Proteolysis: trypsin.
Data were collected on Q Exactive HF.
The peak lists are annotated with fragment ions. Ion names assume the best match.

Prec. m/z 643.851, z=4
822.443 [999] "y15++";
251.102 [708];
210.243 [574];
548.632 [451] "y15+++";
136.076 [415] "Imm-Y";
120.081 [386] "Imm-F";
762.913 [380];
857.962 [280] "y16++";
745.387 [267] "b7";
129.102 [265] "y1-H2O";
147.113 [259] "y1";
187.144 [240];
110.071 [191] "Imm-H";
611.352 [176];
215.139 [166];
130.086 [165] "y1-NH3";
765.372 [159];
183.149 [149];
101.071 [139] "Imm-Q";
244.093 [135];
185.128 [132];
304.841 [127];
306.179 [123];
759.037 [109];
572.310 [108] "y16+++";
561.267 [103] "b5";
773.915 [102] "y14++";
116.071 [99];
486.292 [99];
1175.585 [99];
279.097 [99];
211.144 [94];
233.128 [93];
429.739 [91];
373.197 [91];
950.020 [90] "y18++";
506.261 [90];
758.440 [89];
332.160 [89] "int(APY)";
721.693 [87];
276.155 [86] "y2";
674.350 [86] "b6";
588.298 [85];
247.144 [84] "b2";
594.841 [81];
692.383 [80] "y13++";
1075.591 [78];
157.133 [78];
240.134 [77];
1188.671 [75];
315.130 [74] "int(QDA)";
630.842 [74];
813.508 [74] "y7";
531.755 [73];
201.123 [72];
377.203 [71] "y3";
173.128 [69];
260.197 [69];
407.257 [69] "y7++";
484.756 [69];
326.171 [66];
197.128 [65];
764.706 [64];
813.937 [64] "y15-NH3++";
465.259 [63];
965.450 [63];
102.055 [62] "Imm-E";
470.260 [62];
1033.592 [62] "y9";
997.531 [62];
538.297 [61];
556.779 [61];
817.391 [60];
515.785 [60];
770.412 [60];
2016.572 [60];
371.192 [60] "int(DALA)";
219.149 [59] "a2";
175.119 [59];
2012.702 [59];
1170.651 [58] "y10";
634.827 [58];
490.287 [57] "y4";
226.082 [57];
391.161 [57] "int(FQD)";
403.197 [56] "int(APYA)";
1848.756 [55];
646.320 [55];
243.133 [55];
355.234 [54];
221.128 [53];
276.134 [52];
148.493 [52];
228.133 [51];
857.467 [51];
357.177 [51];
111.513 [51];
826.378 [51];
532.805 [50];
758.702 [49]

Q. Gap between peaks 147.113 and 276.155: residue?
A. Observed difference: 129.042. Matching residue: glutamate (E). Residue mass: 129.043.

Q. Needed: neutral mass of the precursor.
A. The neutral mass is 2571.375 Da, from (m/z − 1.00728) × 4.

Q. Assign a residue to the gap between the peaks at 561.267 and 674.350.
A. gap=113.083; residue=leucine or isoleucine (L/I); residue mass=113.084

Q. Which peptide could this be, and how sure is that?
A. VFQDALAIAPYAAAHGYPILLTEK, probability 99%

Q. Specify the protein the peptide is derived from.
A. Amidase enhancer (lytB, Q02113), residues 192 to 215.

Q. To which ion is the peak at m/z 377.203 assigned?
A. Peak at m/z 377.203, assigned y3: the last 3 residues (TEK), charge 1+.

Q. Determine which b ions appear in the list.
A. b2, b5, b6 and b7.